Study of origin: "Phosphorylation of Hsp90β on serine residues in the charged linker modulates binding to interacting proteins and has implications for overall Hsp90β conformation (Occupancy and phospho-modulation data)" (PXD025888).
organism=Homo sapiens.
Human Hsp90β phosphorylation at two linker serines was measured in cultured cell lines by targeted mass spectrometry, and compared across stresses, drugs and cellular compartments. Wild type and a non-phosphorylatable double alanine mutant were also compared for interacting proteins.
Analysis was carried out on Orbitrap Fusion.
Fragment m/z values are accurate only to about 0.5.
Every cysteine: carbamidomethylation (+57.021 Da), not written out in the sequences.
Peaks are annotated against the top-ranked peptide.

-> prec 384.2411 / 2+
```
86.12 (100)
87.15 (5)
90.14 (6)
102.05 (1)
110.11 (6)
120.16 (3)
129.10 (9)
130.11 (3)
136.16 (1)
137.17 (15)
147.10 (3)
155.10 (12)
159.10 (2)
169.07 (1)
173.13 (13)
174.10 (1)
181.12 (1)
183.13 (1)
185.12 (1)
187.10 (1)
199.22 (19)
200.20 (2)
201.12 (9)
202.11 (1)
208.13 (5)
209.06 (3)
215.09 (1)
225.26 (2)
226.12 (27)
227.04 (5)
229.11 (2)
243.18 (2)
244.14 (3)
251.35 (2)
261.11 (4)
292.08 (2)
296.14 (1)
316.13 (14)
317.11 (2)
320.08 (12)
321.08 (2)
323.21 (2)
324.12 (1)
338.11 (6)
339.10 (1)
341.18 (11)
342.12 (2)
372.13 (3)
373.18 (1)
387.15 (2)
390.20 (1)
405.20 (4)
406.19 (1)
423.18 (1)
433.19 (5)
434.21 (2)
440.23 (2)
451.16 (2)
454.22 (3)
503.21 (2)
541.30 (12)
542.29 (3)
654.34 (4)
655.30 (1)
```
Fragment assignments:
137.17,y1-H2O
155.10,y1
199.22,a2
208.13,y2-H2O
226.12,y2
323.21,y3-H2O
341.18,y3
454.22,y4
541.30,y5
542.29,b5
654.34,y6
655.30,y6 isotope
Candidate peptides:
1) IISLDAK[+8.0142], confident
Elemental formula: C28[13C]6H62N6[15N]2O11
Calculated monoisotopic mass: 766.4680 Da
Precursor error: -0.5 ppm
From protein: Bifunctional glutamate/proline--tRNA ligase (EPRS1, P07814)
Protein positions: 587-593
Organism: Homo sapiens
Measured neutral mass: 766.468 Da
Residues the ladder does not order: none